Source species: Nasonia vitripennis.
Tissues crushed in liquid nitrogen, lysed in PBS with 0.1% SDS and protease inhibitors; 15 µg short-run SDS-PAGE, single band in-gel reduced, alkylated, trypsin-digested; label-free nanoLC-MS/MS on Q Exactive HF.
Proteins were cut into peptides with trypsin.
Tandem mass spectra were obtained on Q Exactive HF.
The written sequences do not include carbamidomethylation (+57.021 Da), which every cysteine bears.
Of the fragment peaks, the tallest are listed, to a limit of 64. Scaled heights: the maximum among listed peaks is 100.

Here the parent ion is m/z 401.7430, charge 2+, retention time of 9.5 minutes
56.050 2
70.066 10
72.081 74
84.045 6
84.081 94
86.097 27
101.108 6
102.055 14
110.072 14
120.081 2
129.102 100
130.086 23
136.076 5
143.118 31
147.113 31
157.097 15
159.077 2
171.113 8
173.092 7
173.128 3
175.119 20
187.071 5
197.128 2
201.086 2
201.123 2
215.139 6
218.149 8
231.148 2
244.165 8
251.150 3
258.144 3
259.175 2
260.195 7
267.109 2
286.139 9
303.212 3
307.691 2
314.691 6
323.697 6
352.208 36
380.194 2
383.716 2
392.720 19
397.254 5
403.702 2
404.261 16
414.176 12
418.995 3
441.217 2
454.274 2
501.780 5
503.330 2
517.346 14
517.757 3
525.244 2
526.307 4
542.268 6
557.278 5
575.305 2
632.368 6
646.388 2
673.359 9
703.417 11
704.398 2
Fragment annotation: {"129.102": "a2", "84.081": "K-NH3 immonium", "72.081": "V immonium", "352.208": "y6^2", "86.097": "L/I immonium", "175.119": "y1", "404.261": "y3", "157.097": "b2", "517.346": "y4", "102.055": "E immonium", "286.139": "b3", "323.697": "y5^2", "84.045": "E-H2O immonium", "101.108": "K immonium", "215.139": "IT internal", "187.071": "GE internal", "258.144": "a3", "303.212": "y2", "646.388": "y5", "259.175": "y4^2", "197.128": "IT-H2O internal", "159.077": "GE-CO internal"}
Rank 1: VGEITKR [99%]
Mods: none
Elemental formula: C34H63N11O11
Calculated mass: 801.4709 Da
Error: +0.7 ppm
Intensity explained: 62%